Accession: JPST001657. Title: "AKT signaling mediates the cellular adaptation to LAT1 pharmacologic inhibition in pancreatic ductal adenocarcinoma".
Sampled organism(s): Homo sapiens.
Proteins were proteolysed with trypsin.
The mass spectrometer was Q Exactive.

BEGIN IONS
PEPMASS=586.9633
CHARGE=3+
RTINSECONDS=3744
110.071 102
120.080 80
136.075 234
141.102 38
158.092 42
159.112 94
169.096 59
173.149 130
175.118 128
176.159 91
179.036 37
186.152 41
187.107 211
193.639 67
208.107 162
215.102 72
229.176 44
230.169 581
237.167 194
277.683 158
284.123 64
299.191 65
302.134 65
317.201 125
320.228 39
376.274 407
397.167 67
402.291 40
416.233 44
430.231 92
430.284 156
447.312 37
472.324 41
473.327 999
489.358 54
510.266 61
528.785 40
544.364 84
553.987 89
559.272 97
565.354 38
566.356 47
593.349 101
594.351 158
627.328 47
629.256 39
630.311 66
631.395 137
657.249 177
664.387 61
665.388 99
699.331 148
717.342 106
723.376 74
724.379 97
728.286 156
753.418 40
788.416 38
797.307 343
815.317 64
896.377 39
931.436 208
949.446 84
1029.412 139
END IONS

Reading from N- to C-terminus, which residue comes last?
Lysine, i.e. K.

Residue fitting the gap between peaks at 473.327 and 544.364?
Observed difference: 71.037. Matching residue: alanine (A). Residue mass: 71.037.

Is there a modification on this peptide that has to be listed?
Yes. Present: a TMT 6/10/11-plex tag on the N-terminus, phosphorylation on S1 and a TMT 6/10/11-plex tag on K12.

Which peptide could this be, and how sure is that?
(+229.16)-S(+79.97)MEASVDVSAPK(+229.16) (near certain)

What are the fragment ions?
y1+ 376.274; y2+ 473.327; y2++ 237.167; y3+ 544.364; y4+ 631.395; b1+ 397.167; b3+ 657.249; b4+ 728.286; b5+ 815.317; b7+ 1029.412; b2-H3PO4+ 430.231; b3-H3PO4+ 559.272; b4-H3PO4+ 630.311; b5-H3PO4+ 717.342; b5-H2O+ 797.307; b6-H2O+ 896.377; b7-H3PO4+ 931.436; a3+ 629.256; int(AP-CO) 141.102; int(SV-CO) 159.112; int(AP) 169.096; int(SV) 187.107; int(VD) 215.102; int(SVD-H2O) 284.123; int(SVD) 302.134; whole tag 230.169

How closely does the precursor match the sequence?
The calculated m/z is 586.9632, so the error is +0.2 ppm.

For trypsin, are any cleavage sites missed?
None.

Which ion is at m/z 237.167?
Identity of m/z 237.167: y2++ - the last 2 residues (PK), charge 2+.